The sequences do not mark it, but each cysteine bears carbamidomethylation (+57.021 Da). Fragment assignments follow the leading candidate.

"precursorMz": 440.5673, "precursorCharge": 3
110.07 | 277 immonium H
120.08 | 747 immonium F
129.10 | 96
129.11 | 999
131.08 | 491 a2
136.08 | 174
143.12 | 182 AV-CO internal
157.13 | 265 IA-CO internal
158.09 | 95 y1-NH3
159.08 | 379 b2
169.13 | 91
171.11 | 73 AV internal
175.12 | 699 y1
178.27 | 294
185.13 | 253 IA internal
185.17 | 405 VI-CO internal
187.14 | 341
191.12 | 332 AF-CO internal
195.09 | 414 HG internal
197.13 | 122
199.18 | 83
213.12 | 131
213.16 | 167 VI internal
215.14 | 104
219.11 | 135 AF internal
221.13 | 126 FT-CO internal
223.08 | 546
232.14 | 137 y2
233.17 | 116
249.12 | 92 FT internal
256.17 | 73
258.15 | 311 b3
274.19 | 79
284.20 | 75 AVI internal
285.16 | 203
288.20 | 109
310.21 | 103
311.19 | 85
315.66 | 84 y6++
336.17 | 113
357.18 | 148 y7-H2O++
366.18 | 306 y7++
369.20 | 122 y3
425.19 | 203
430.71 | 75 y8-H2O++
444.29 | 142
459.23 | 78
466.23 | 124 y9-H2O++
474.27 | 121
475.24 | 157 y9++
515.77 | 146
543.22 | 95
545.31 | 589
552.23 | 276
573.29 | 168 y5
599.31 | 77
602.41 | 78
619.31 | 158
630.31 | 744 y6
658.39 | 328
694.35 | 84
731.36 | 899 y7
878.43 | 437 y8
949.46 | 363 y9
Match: SAVIAFTGGFHGR
Estimated confidence: 0.99
PTMs: none
Monoisotopic mass: 1318.6782 Da
Bonds covered: 10 of 12
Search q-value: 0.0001
From protein: 4-aminobutyrate aminotransferase protein (gabT, Q2KE17)
Position in protein: 128-140
Species: Rhizobium etli
Measured neutral mass: 1318.680 Da
Order not shown by the fragments: S1-A2, G9-F10

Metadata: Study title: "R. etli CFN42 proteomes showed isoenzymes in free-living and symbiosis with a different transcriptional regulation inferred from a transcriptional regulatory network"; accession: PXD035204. The sample analysed here came from Rhizobium etli CFN 42. Sample details: strain: CFN42; material: free-living cells; setting: free-living culture; time: 6 h growth; medium: minimal medium with ammonium chloride and succinate. Digestion protease: trypsin. Recorded with HCD fragmentation (instrument: LTQ).